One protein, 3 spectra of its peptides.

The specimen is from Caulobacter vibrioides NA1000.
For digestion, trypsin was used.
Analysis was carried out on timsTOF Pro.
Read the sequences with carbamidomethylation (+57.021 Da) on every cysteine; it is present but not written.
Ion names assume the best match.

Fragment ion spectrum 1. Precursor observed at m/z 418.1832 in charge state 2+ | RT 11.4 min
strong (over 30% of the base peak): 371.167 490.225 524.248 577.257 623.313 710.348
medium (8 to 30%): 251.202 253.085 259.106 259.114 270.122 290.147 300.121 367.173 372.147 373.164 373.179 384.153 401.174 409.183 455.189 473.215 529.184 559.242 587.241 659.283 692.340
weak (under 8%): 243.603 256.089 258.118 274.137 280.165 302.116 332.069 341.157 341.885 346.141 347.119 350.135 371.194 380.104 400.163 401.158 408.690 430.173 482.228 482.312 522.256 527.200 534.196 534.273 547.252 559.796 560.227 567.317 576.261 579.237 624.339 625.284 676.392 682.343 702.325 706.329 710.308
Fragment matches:
290.147,y2
490.225,y4
577.257,y5
259.106,b2
346.141,b3
401.174,y3-H2O
559.242,y5-H2O
560.227,y5-NH3
706.329,y6-H2O
529.184,b5-NH3
409.183,precursor-H2O^2
Putative peptide: [-17.0265]-QFSAEDR, 0.85

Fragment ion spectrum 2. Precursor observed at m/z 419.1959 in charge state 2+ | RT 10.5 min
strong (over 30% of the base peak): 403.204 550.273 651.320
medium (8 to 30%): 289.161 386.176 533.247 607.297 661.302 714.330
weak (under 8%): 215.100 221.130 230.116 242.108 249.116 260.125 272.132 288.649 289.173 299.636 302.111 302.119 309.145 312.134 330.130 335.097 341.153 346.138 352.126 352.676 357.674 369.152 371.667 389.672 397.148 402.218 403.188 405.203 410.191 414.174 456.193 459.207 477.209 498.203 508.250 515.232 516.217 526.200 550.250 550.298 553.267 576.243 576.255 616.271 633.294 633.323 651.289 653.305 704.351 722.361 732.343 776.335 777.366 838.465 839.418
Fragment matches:
289.161,y2
403.204,y3
550.273,y4
651.320,y5
722.361,y6
272.132,y2-NH3
386.176,y3-NH3
533.247,y4-NH3
704.351,y6-H2O
352.676,y6-H2O^2
260.125,a3
410.191,precursor-H2O^2
477.209,int TFNN
Putative peptide: DATFNNR, 0.99

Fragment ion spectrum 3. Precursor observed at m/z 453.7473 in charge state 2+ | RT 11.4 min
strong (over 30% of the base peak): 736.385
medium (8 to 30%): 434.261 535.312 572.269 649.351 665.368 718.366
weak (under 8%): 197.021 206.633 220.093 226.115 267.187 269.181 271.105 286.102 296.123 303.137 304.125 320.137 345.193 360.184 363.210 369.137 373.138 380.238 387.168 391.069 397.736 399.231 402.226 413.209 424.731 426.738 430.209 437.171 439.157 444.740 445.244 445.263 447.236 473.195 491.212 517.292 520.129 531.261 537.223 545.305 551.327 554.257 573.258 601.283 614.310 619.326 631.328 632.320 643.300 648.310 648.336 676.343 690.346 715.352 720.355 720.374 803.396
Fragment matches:
434.261,y4
535.312,y5
649.351,y6
736.385,y7
517.292,y5-H2O
632.320,y6-NH3
718.366,y7-H2O
360.184,y7-NH3^2
643.300,b7-H2O
444.740,precursor-H2O^2
445.244,precursor-NH3^2
Putative peptide: GLSNTSTVK, 0.99

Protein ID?
TonB-dependent outer membrane channel HutA (hutA, A0A0H3CA06).

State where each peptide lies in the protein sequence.
QFSAEDR (342-348), DATFNNR (357-363), GLSNTSTVK (707-715).

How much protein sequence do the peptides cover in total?
23 of its 733 residues (3%).